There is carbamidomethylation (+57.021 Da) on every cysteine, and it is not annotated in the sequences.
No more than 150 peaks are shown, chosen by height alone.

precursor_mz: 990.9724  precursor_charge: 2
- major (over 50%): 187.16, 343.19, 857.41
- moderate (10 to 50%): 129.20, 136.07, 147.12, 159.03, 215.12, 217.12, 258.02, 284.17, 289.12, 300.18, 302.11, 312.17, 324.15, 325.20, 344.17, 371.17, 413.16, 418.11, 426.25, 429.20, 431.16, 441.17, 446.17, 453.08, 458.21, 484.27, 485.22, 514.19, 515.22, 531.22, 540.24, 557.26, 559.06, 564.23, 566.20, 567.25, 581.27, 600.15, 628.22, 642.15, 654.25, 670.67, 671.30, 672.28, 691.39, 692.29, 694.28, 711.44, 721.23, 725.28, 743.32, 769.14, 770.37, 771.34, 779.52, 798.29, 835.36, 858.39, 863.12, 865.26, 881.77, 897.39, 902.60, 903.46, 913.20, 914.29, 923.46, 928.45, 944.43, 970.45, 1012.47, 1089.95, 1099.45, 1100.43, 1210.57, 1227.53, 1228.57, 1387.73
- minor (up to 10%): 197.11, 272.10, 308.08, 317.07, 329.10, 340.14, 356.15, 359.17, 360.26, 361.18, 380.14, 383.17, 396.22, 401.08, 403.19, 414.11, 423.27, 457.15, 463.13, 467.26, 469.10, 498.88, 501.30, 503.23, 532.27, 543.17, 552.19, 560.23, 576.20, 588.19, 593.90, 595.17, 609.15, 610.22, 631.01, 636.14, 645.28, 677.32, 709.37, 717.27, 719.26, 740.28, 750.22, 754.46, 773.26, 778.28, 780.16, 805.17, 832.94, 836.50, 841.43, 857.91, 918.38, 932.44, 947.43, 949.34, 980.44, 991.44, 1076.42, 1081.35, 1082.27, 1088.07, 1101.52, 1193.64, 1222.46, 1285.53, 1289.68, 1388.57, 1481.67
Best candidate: TISEYCQEIWNVDPVK
How sure: almost certain
Could also be: -
Modifications: only the fixed ones
Elemental formula: C88H133N21O29S
Monoisotopic mass: 1979.9299 Da
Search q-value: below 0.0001
Source protein: Alpha-1,4 glucan phosphorylase (Tery_0218, Q119W7)
Taxon: Trichodesmium erythraeum
Neutral mass: 1979.930 Da
Order not fixed by the main ion series: T1-I2, P14-V15
Fragment ions: a2 = 187.16; y3 = 343.19; y7 = 857.41; y6 = 671.30; y4 = 458.21; y5 = 557.26; y8 = 970.45; b2 = 215.12; imm. Y = 136.07; b3 = 302.11; y11 = 1387.73; y5-NH3 = 540.24; y9 = 1099.45; b3-H2O = 284.17; y10-NH3 = 1210.57; y4-NH3 = 441.17; y10 = 1227.53; a5 = 566.20; y1 = 147.12; y6 isotope = 672.28; y10 isotope = 1228.57; y6-NH3 = 654.25; b4 = 431.16; imm. W = 159.03; y3-H2O = 325.20; b4-H2O = 413.16; b7-NH3 = 865.26; b5-H2O = 576.20; b2-H2O = 197.11; y11 isotope = 1388.57; a4 = 403.19

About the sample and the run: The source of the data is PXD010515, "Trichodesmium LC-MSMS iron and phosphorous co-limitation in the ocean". The analysed material came from Trichodesmium erythraeum IMS101. Sample conditions: strain: IMS101. Cleaved with trypsin. The mass spectrometer used for acquisition was Orbitrap Fusion. Fragments were measured at unit resolution, so match them within 0.5 m/z.